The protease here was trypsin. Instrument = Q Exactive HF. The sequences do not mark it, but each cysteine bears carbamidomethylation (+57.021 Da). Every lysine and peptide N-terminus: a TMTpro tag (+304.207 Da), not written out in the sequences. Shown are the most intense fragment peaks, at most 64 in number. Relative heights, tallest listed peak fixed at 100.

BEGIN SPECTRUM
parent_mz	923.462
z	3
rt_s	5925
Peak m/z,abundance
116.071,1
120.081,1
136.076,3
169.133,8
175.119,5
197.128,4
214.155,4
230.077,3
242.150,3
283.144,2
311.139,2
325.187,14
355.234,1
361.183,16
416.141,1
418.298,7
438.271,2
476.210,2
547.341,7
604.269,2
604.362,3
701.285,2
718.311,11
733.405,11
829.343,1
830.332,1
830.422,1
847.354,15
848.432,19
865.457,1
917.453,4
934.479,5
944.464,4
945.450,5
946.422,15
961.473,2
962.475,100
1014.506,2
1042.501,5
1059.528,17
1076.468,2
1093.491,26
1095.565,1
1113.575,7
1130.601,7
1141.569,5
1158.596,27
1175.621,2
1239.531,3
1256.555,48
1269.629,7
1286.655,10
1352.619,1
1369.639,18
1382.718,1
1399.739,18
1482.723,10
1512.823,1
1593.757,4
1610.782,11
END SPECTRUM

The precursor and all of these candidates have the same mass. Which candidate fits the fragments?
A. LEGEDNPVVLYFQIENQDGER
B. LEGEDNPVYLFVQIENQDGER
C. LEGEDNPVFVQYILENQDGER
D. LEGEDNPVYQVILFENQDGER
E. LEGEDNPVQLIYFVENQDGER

It is E, LEGEDNPVQLIYFVENQDGER.

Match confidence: 0.99
Peak assignments:
120.081: Imm-F
136.076: Imm-Y
169.133: int. PV-CO
175.119: y1
197.128: int. PV
214.155: int. QL-CO
230.077: int. DN
242.150: int. QL
283.144: int. YF-CO
311.139: int. YF
325.187: int. PVQ
355.234: int. QLI
361.183: y3
416.141: int. GEDN
418.298: b1
438.271: int. PVQL
476.210: y4
547.341: b2
604.269: y5
604.362: b3
701.285: y6-NH3
718.311: y6
733.405: b4
829.343: y7-H2O
830.332: y7-NH3
830.422: b5-H2O
847.354: y7
848.432: b5
917.453: parent-H2O 3+
934.479: a6
944.464: b6-H2O
945.450: b6-NH3
946.422: y8
962.475: b6
1042.501: b7-NH3
1059.528: b7
1076.468: y9-NH3
1093.491: y9
1130.601: a8
1141.569: b8-NH3
1158.596: b8
1239.531: y10-NH3
1256.555: y10
1269.629: b9-NH3
1286.655: b9
1352.619: y11-NH3
1369.639: y11
1382.718: b10-NH3
1399.739: b10
1482.723: y12
1512.823: b11
1593.757: y13-NH3
1610.782: y13